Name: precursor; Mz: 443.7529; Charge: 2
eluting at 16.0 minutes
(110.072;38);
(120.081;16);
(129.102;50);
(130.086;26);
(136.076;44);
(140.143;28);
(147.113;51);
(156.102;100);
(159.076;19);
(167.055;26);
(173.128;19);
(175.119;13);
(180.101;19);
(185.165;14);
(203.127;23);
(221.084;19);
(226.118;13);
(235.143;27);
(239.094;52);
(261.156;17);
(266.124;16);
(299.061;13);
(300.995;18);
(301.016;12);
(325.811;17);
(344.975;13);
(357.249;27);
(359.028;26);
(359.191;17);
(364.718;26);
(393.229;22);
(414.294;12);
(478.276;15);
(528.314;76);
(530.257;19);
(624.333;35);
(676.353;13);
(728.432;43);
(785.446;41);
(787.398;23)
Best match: TGK[+72.0211]GNPIK
Chance of being right: 0.90
Could also be: none
Modified residues: lactylation on K3
Theoretical neutral mass: 885.4920 Da
Mass error: -0.8 ppm
Backbone bonds with an ion: 5 of 7
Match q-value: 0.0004
Fragment matches:
(110.072;38) (none);
(120.081;16) (none);
(129.102;50) (y1-H2O);
(130.086;26) (y1-NH3);
(136.076;44) (none);
(140.143;28) (none);
(147.113;51) (y1);
(156.102;100) (none);
(159.076;19) (b2);
(167.055;26) (none);
(173.128;19) (none);
(175.119;13) (none);
(180.101;19) (none);
(185.165;14) (none);
(203.127;23) (none);
(221.084;19) (none);
(226.118;13) (none);
(235.143;27) (none);
(239.094;52) (none);
(261.156;17) (none);
(266.124;16) (none);
(299.061;13) (none);
(300.995;18) (none);
(301.016;12) (none);
(325.811;17) (none);
(344.975;13) (none);
(357.249;27) (y3);
(359.028;26) (none);
(359.191;17) (b3);
(364.718;26) (y6++);
(393.229;22) (y7++);
(414.294;12) (none);
(478.276;15) (none);
(528.314;76) (y5);
(530.257;19) (b5);
(624.333;35) (none);
(676.353;13) (none);
(728.432;43) (y6);
(785.446;41) (y7);
(787.398;23) (none)

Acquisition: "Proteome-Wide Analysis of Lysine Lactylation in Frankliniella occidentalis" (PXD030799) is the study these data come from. Species: Frankliniella sp. BIOUG14947-G11. Proteins were digested with trypsin. The measurements used Q Exactive HF as the mass spectrometer and HCD for fragmentation.